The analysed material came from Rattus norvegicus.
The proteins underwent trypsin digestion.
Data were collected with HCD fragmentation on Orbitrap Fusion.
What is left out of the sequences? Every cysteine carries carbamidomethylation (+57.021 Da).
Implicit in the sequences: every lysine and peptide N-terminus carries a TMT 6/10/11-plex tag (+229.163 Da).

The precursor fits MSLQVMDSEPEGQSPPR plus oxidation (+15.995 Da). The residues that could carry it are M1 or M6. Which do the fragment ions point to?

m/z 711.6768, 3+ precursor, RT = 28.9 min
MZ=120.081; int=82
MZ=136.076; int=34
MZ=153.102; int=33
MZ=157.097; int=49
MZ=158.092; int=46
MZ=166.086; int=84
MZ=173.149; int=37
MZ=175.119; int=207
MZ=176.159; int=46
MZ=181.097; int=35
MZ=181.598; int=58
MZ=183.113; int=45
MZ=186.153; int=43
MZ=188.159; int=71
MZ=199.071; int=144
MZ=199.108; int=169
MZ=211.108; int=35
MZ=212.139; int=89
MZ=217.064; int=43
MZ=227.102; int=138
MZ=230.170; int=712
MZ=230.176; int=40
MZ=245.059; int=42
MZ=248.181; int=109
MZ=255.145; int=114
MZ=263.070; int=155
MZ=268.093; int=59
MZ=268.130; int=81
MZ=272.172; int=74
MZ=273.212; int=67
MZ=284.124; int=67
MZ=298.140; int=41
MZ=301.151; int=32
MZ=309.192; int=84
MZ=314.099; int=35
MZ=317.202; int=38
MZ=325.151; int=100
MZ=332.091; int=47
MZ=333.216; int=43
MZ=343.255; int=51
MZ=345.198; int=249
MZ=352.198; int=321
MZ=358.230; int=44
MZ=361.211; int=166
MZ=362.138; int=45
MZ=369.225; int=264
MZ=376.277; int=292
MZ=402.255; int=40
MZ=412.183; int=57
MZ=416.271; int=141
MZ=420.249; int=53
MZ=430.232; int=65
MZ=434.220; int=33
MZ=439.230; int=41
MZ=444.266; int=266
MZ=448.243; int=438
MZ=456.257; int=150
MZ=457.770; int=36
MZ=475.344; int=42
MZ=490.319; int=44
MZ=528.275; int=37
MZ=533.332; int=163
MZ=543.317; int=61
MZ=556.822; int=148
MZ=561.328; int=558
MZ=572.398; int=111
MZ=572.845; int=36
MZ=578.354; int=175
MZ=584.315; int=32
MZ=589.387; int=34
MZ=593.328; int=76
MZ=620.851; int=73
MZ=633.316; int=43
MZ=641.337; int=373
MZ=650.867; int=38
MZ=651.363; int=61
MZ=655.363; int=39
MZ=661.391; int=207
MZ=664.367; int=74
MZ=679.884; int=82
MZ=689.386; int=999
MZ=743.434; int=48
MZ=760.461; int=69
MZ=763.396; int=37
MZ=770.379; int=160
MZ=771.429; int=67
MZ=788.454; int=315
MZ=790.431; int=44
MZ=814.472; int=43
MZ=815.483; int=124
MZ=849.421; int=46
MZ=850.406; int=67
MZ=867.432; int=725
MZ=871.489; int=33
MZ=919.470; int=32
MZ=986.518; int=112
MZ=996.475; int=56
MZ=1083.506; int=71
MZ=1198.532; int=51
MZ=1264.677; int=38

The modification is assigned to M6: MSLQVM(ox)DSEPEGQSPPR. Fits M6, not M1: b2 at 448.243, b3 at 561.328 and b4 at 689.386.

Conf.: high
Assignments: 689.39 b4; 867.43 y8; 230.17 intact tag; 561.33 b3; 448.24 b2; 641.34 y6; 352.20 y3-17; 788.45 b5; 369.23 y3; 661.39 a4; 175.12 y1; 199.11 EP-28 internal; 361.21 b1; 533.33 a3; 770.38 y7; 263.07 M(ox)D internal; 456.26 y4; 227.10 EP internal; 255.15 y2-17; 986.52 b7-64; 272.17 y2; 1083.51 y10; 760.46 a5; 284.12 PEG internal; 850.41 y8-17; 771.43 b5-17; 430.23 b2-18; 543.32 b3-18; 412.18 PEGQ internal; 996.48 y9; 420.25 a2; 1198.53 y11; 849.42 y8-18; 158.09 y1-17; 362.14 VM(ox)D internal; 333.22 a1; 439.23 y4-17; 871.49 b6-64; 434.22 y8^2; 584.32 y5